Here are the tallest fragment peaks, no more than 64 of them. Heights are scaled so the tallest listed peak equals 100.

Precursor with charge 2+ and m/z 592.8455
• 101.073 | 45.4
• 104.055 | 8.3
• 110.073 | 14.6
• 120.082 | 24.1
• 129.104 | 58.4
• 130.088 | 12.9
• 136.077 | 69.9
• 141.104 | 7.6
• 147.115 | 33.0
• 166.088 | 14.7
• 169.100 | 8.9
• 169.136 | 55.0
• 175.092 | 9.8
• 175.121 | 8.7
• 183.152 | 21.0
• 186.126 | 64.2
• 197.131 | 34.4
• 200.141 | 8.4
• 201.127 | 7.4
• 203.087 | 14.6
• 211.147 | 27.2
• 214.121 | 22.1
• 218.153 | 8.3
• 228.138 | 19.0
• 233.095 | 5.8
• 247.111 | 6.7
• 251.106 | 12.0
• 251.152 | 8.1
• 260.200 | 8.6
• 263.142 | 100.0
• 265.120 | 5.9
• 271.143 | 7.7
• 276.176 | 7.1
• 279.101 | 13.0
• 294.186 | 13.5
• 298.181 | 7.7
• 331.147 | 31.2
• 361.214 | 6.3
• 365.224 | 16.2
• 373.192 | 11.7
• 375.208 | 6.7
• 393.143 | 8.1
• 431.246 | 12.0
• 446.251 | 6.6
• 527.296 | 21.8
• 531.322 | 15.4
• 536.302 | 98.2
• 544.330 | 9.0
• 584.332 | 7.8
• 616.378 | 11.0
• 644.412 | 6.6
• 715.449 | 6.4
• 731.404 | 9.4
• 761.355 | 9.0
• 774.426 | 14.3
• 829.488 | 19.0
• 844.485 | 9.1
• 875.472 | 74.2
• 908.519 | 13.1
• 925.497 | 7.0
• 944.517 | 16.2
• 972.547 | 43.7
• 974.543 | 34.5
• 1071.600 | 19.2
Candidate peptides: {"IPVTTELHFK": "99%"}
Calculated monoisotopic mass: 1183.6601 Da; Share of listed intensity explained: 37%; Bond coverage: 8 of 9; Observed mass: 1183.676 Da; Stretches of unproven order: T5-E6
Ions assigned: 110.07 imm H, 120.08 imm F, 129.10 y1-H2O, 130.09 y1-NH3, 147.12 y1, 183.15 a2, 211.15 b2, 276.18 y2-H2O, 294.19 y2, 298.18 int(PVT), 431.25 y3, 446.25 b8²⁺, 536.30 y9²⁺, 544.33 y4, 584.33 prec-NH3²⁺, 774.43 y6, 875.47 y7, 974.54 y8, 1071.60 y9
Probable second peptide in the scan: NVGAIEQVVEK [z=2] - 214.12 b2, 271.14 b3, 731.40 y6, 844.49 y7, 972.55 y9

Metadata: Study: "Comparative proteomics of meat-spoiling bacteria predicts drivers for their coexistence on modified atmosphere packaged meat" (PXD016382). The sample was digested using trypsin. Instrument used: Q Exactive HF-X. Fragmentation used: HCD.